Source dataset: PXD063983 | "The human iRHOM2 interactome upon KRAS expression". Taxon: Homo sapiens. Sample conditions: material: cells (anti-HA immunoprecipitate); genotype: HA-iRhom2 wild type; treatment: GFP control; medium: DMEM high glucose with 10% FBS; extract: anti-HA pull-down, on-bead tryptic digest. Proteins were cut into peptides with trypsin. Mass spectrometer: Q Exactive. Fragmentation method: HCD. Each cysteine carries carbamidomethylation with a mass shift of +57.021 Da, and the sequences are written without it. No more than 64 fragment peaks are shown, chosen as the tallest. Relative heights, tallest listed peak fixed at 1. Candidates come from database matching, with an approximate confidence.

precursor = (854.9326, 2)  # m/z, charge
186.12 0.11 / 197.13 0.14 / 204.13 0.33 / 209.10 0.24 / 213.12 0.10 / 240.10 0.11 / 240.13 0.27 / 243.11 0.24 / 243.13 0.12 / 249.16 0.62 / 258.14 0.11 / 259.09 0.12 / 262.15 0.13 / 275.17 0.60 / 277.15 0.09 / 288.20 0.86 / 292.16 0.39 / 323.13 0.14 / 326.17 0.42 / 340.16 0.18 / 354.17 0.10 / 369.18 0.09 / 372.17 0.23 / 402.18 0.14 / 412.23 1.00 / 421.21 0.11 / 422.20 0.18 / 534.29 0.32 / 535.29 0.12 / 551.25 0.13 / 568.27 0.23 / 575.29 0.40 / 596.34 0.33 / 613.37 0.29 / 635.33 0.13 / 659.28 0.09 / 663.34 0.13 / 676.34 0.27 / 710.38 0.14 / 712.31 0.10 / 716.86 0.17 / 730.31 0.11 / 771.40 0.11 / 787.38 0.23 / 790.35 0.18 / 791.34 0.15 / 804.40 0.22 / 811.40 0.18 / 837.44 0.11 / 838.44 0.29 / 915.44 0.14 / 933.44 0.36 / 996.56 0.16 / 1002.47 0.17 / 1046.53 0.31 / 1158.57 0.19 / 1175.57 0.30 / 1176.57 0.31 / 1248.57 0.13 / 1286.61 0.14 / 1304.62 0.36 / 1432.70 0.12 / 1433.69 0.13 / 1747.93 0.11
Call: no peptide assigned
Precursor neutral mass: 1707.851 Da